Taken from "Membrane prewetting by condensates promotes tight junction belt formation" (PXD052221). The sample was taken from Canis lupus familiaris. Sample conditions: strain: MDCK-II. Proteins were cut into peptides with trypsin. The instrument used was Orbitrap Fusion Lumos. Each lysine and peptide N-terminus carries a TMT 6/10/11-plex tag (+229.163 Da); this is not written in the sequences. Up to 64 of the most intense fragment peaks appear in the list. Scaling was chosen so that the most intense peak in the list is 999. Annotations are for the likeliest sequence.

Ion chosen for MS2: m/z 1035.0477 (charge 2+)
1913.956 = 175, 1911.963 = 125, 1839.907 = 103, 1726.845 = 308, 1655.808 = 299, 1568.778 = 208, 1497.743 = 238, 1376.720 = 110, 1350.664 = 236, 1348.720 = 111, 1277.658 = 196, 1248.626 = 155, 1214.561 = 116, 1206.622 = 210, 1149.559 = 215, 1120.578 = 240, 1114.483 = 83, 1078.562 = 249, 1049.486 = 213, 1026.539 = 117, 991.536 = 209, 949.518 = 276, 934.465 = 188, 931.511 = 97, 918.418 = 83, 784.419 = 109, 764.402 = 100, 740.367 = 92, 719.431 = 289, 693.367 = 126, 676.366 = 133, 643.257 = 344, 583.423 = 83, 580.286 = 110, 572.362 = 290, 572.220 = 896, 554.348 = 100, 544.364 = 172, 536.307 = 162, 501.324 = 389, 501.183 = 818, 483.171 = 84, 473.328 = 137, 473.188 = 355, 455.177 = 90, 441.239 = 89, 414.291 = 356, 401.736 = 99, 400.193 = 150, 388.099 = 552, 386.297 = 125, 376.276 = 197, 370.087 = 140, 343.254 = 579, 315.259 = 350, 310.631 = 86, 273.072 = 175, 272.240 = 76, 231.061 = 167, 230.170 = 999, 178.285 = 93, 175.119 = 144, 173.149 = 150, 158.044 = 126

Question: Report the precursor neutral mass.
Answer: 2068.081 Da, found by subtracting 1.00728 from the m/z and multiplying the difference by 2.

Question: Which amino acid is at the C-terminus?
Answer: R (arginine).

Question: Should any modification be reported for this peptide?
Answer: Modifications to report: none.

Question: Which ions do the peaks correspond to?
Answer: y1 at 175.12, cleaved tag at 230.17, a1 at 315.26, b1 at 343.25, a2 at 386.30, y3-NH3 at 400.19, b2 at 414.29, a3 at 473.33, b3 at 501.32, a4 at 544.36, b4-H2O at 554.35, b4 at 572.36, y4 at 580.29, y5 at 693.37, b5 at 719.43, y12-H2O²⁺ at 740.37, b7-H2O at 931.51, b7 at 949.52, y8 at 991.54, prec-NH3²⁺ at 1026.54, b8 at 1078.56, y9 at 1120.58, b9 at 1206.62, b10 at 1277.66, y11 at 1350.66, b11 at 1376.72, y12 at 1497.74, y13 at 1568.78, y14 at 1655.81, y15 at 1726.85

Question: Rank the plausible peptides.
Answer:
* LASAFTEEQAVLYNQR (secure)

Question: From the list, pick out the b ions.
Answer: b1, b2, b3, b4, b5, b7, b8, b9, b10 and b11.

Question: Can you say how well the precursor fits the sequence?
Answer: The error is +0.8 ppm, given a calculated m/z of 1035.0469.